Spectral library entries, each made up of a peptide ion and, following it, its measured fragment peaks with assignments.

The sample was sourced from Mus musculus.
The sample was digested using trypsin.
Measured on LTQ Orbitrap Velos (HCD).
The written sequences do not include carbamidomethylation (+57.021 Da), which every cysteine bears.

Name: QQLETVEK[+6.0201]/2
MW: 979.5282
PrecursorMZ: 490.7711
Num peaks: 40
101.006 15
103.022 31
104.017 23
110.072 21
123.989 14
129.066 26
129.103 38
133.086 85
134.993 52
135.122 30 y1-18
136.107 25 y1-17
144.048 18
153.133 26 y1
160.043 38
166.965 20
167.093 13
175.120 26
176.021 23
177.112 22
178.054 85
185.129 14
192.016 29
209.103 25
210.026 100
212.021 16
226.119 17
230.114 12
240.098 23 b2-17
244.165 34
256.165 14
264.167 26 y2-18
282.176 19 y2
327.202 28
420.235 17
473.260 17
481.769 29 precursor-18^2
482.285 16 y4
527.295 38
611.336 16 y5
724.412 20 y6
Estimated probability: 99%

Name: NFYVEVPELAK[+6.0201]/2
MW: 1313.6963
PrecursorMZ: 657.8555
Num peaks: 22
118.999 10
120.081 80 imm F
130.065 12
133.086 21
134.993 84
136.076 83 imm Y
136.989 10
150.989 11
166.966 64
183.150 11
202.108 13
223.986 12
234.124 100 a2
235.145 14
262.119 36 b2
337.256 13 y3
340.188 18 internal-PEL
425.183 39 b3
563.348 70 y5
662.426 15 y6
791.456 16 y7
890.531 20 y8
Estimated probability: 99%

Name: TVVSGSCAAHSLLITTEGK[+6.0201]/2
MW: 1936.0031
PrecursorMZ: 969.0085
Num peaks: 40
129.102 7
135.123 27 y1-18
136.076 7
153.133 19 y1
173.129 94 a2
175.120 6
187.108 8 internal-VS
192.144 8 y2-18
201.124 100 b2
210.155 70 y2
254.112 8
272.071 6
300.192 10 b3
321.186 10 y3-18
339.198 20 y3
343.160 6
400.130 10
431.235 10
440.247 43 y4
541.292 75 y5
544.323 23
547.163 6
654.378 23 y6
767.459 17 y7
771.446 10
815.366 6 b9-18
819.417 51 y16^2
868.945 40 y17^2
880.551 8 y8
960.010 6 precursor-18^2
1057.480 7 b11
1104.633 22 y10
1175.666 9 y11
1217.581 6
1283.613 16
1284.633 17
1396.708 20 b14
1406.737 15 y13
1550.774 9 y15
1637.807 17 y16
Estimated probability: 99%

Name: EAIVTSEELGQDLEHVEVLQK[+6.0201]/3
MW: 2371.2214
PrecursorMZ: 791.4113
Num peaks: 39
127.087 6
134.994 12
135.123 7 y1-18
153.133 9 y1
155.082 18
166.966 7
173.093 40 a2
183.077 21 b2-18
185.165 10 internal-IV-28
201.087 100 b2
201.124 11 internal-VT
213.161 9 internal-IV
217.083 6 internal-SE
259.093 9 internal-EE
264.166 25 y2-17
268.167 23
281.193 10 y2
286.177 10 a3
296.161 12 b3-18
300.120 7
314.171 42 b3
346.126 11 internal-SEE
394.276 24 y3
429.165 8
447.173 10 internal-TSEE
493.341 11 y4
622.386 7 y5
700.878 12 y12^2
721.455 11 y6
757.417 21 y13^2
821.937 8 y14^2
858.515 22 y7
930.470 8
980.494 12 y17^2
981.000 27
985.519 8
987.565 7 y8
1007.469 7
1400.735 9 y12
Estimated probability: 99%